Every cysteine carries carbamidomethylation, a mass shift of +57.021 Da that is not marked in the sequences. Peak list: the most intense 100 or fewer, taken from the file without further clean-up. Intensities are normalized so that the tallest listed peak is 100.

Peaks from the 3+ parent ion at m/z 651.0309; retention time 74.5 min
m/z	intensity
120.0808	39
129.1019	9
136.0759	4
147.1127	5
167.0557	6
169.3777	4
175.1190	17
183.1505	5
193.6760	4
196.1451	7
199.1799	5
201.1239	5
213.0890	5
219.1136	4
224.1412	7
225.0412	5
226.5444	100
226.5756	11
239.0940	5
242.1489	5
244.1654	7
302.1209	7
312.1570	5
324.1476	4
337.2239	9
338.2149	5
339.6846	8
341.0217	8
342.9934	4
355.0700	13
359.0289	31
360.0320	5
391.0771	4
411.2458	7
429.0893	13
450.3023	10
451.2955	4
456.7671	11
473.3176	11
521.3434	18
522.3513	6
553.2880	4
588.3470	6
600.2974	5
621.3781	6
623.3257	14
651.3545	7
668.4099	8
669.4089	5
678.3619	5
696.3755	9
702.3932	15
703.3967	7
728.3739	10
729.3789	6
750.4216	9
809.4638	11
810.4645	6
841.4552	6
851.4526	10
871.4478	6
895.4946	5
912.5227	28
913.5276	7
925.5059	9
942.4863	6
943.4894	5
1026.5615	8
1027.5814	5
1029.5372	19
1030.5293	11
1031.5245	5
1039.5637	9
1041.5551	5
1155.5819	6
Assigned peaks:
175.12 y(1)+
728.37 y(5)+
841.46 y(6)+
1029.54 y(8)+
696.38 b(6)+
809.46 b(7)+
678.36 b(6)-H2O+
339.68 b(6)-H2O++
136.08 Imm-Y
729.38 y(5)+ 13C
810.46 b(7)+ 13C
Top hit: RPQNVTILSTLQYVYR 90%
Chemical formula: C88H143N25O25 | Theoretical neutral mass: 1950.0687 Da | Precursor mass error: +1.1 ppm | Matched intensity: 14% | From protein: Mitochondrial carrier (FOMPIDRAFT_1022082, S8EKP4) | Protein positions: 247-262 | Measured neutral mass: 1950.071 Da

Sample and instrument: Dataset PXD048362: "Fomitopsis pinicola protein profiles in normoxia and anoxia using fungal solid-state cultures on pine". Species of origin: Fomitopsis pinicola. Digestion was done with trypsin. Instrument: Orbitrap Exploris 480.